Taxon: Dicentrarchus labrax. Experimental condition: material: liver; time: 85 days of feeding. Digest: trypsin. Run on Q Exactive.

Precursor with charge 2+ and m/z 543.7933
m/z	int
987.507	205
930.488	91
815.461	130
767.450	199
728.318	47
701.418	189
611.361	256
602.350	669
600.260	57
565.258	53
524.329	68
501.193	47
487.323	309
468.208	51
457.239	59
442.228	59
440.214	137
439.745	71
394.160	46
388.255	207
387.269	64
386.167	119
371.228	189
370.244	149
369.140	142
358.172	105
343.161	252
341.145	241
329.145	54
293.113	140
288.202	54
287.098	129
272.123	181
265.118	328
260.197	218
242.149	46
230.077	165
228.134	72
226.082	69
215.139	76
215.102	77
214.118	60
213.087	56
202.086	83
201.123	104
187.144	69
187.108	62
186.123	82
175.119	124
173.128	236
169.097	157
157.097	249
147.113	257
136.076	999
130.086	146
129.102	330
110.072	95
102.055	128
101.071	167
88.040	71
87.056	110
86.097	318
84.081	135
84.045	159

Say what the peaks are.
147.11 = y1 +K, 260.20 = y2 +I, 388.26 = y3 +Q, 487.32 = y4 +V, 602.35 = y5 +D, 701.42 = y6 +V, 815.46 = y7 +N, 930.49 = y8 +D, 987.51 = y9 +G, 157.10 = b2 +VG, 272.12 = b3 +D, 386.17 = b4 +N, 600.26 = b6 +VD, 130.09 = y1-NH3, 370.24 = y3-H2O, 371.23 = y3-NH3, 369.14 = b4-NH3, 468.21 = b5-NH3, 129.10 = a2, 358.17 = a4, 186.12 = int(NV-CO), 187.11 = int(VD-CO), 214.12 = int(NV), 215.10 = int(VD), 228.13 = int(VQ), 230.08 = int(DN), 242.15 = int(QI), 287.10 = int(GDN), 329.15 = int(DNV), 343.16 = int(DVQ), 442.23 = int(VDVQ), 84.05 = imm(Q-NH3), 84.08 = imm(K-NH3), 86.10 = imm(L/I), 87.06 = imm(N), 88.04 = imm(D), 101.07 = imm(Q)

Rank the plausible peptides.
- VGDNVDVQIK	0.99
Another precursor seems to contribute: YETVENQGVSHVLR, 3+, precursor 544.28. Ions: 175.12 = y1, 288.20 = y2, 293.11 = b2, 387.27 = y3, 394.16 = b3, 524.33 = y4, 611.36 = y5, 767.45 = y7